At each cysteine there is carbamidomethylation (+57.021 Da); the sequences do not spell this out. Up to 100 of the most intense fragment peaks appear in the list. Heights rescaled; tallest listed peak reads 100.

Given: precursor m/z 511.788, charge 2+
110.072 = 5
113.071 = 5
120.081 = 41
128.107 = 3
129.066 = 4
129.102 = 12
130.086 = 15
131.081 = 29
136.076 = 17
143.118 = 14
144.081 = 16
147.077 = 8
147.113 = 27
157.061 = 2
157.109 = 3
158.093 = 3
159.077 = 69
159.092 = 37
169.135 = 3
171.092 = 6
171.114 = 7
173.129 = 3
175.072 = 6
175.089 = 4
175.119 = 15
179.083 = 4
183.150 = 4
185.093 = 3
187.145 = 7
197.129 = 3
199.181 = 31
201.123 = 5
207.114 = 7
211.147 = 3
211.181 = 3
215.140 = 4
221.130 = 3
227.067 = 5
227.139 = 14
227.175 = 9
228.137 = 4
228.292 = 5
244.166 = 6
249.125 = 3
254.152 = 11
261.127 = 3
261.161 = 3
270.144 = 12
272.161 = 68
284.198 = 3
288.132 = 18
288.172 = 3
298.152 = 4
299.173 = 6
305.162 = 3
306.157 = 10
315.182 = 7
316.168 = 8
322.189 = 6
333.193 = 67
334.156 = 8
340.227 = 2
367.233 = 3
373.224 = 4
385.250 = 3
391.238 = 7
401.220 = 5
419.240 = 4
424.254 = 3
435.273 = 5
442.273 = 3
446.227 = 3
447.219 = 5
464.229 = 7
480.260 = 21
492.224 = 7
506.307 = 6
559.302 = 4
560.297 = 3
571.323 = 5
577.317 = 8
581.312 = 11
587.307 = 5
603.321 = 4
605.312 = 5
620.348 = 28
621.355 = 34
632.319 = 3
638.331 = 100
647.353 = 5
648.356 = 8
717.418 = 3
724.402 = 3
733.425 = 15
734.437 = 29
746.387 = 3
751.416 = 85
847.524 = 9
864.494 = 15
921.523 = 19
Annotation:
147.113	y1 +K
333.193	y2 +W
480.260	y3 +F
581.312	y4 +T
638.331	y5 +G
751.416	y6 +L
864.494	y7 +L
921.523	y8 +G
159.077	b2 +TG
272.161	b3 +L
129.102	y1-H2O
130.086	y1-NH3
315.182	y2-H2O
316.168	y2-NH3
254.152	b3-H2O
367.233	b4-H2O
424.254	b5-H2O
131.081	a2
244.166	a3
143.118	int GL-CO
171.114	int GL
199.181	int LL-CO
221.130	int TF-CO
227.175	int LL
249.125	int TF
284.198	int GLL
334.156	int FW
492.224	int GTFW
120.081	imm. F
159.092	imm. W
Putative peptide: TGLLGTFWK
Confidence: confident
Mods: none; Elemental formula: C50H75N11O12; Theoretical neutral mass: 1021.5597 Da; Share of listed intensity explained: 61%; Bonds covered: 8 of 8; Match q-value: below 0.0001; Taxon: Bombyx mori; Precursor neutral mass: 1021.561 Da; Order not fixed by the main ion series: none

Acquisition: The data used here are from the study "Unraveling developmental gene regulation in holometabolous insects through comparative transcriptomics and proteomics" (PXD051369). Sampled organism(s): Bombyx mori. Sample conditions: material: whole animal; time: pupa, day 3 post-pupation; stage: pupa. Proteins were digested with trypsin. Mass spectrometer Orbitrap Exploris 480, fragmentation HCD.